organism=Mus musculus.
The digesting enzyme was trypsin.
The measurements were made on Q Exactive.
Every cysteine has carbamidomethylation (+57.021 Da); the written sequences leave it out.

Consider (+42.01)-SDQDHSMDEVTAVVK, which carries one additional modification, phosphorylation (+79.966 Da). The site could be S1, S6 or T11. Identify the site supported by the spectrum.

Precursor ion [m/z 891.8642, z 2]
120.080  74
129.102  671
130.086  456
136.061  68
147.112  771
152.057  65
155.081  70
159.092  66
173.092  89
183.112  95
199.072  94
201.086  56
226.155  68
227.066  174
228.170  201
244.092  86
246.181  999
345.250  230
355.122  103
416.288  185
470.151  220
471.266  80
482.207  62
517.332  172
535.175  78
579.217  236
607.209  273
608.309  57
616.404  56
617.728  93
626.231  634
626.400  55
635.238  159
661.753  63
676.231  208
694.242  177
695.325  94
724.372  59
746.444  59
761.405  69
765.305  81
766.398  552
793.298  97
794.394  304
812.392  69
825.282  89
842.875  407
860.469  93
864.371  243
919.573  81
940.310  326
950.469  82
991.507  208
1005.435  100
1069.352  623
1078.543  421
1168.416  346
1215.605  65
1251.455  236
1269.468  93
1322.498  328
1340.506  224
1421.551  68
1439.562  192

S1 bears the modification, and the peptide is (+42.01)-S(+79.97)DQDHSMDEVTAVVK. Take y11^2 at 608.309, y10 at 1078.543 and y11 at 1215.605: this evidence fits S1 and not S6. The evidence from y5 at 517.332, y9 at 991.507 and y10 at 1078.543 fits S1 and not T11.

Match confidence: 0.99
Fragment annotation: 246.181 (y2) | 147.112 (y1) | 129.102 (y1-H2O) | 1069.352 (b9-H3PO4) | 130.086 (y1-NH3) | 1078.543 (y10) | 842.875 (p-H3PO4^2) | 1168.416 (b10-H3PO4) | 940.310 (b8-H3PO4) | 607.209 (b5-H3PO4) | 345.250 (y3) | 1340.506 (b12-H3PO4) | 470.151 (b4-H3PO4) | 991.507 (y9) | 228.170 (y2-H2O) | 1439.562 (b13-H3PO4) | 416.288 (y4) | 694.242 (b6-H3PO4) | 227.066 (b2-H3PO4) | 517.332 (y5) | 635.238 (b11-H3PO4^2) | 355.122 (b3-H3PO4) | 860.469 (y8) | 1269.468 (b11-H3PO4) | 173.092 (int. TA) | 825.282 (b7-H3PO4) | 244.092 (int. DQ) | 535.175 (b9-H3PO4^2) | 155.081 (int. TA-H2O) | 1215.605 (y11) | 608.309 (y11^2) | 616.404 (y6)